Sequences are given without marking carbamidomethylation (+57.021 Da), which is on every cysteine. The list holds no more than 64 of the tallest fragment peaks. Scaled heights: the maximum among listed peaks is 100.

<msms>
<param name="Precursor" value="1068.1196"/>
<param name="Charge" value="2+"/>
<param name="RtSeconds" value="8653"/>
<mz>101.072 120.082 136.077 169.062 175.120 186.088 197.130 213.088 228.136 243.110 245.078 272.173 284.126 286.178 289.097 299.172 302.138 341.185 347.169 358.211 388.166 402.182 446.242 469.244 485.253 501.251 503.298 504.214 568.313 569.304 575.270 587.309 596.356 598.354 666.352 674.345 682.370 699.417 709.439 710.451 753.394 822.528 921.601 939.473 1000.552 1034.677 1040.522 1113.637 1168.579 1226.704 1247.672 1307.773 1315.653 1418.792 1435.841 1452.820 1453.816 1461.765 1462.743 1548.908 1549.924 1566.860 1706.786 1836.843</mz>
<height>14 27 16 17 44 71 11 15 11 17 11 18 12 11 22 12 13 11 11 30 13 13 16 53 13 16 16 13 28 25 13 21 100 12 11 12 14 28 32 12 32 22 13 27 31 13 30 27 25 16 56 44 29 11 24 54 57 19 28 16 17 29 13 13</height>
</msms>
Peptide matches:
* TAITEALQGTDLVIIPAGVPR	0.90
Modifications: none | Elemental formula: C95H163N25O30 | Calculated mass: 2134.1998 Da | Mass error: +11.6 ppm | Protein: Malate dehydrogenase (MDH1-3, Q5A5S6) | Position in protein: 66-86 | Observed mass: 2134.225 Da | Order not shown by the fragments: T1-I3, T4-A6, G9-D11, P16-V19
Fragment ions:
| m/z | ion |
|---|---|
| 175.120 | y1 |
| 272.173 | y2 |
| 596.356 | y6 |
| 709.439 | y7 |
| 822.528 | y8 |
| 921.601 | y9 |
| 1034.677 | y10 |
| 1307.773 | y13 |
| 1435.841 | y14 |
| 1548.908 | y15 |
| 286.178 | b3 |
| 587.309 | b6 |
| 1418.792 | y14-NH3 |
| 569.304 | b6-H2O |
| 682.370 | b7-H2O |
| 228.136 | int. AGV |
| 284.126 | int. TEA-H2O |
| 299.172 | int. LQG |
| 302.138 | int. TEA |
| 101.072 | immonium Q |
| 1549.924 | y15 isotope |

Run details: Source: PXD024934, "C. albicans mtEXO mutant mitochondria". Sample species: Candida albicans. The sample: material: isolated mitochondria; extract: FASP trypsin digest. Enzyme used for proteolysis: trypsin. Mass spectrometer LTQ Orbitrap Elite, fragmentation HCD.